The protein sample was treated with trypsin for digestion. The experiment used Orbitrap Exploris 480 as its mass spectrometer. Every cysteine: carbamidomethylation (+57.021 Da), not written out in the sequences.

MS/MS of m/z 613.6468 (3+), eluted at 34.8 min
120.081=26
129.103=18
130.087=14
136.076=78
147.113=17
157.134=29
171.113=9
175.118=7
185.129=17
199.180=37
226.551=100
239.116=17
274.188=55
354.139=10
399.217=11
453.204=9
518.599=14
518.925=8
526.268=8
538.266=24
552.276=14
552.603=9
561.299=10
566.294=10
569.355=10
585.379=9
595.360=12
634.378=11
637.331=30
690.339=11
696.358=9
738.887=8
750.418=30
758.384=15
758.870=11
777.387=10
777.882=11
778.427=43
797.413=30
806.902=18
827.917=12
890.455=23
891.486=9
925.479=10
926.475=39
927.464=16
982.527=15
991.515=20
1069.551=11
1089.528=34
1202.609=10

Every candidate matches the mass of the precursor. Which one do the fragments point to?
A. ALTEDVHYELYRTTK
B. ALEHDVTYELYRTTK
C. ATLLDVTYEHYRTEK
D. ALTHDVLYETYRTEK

D = ALTHDVLYETYRTEK.

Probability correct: 0.99
Peak identities:
y_1	147.113
y_5	696.358
y_6	797.413
y_6^2+	399.217
y_7	926.475
y_8	1089.528
y_9	1202.609
y_12^2+	777.387
y_13^2+	827.917
y_13^3+	552.276
b_2	185.129
b_5	538.266
b_6	637.331
b_7	750.418
y_1-H2O	129.103
y_1-NH3	130.087
a_2	157.134
imm. Y	136.076
y_12^2+ isotope	777.882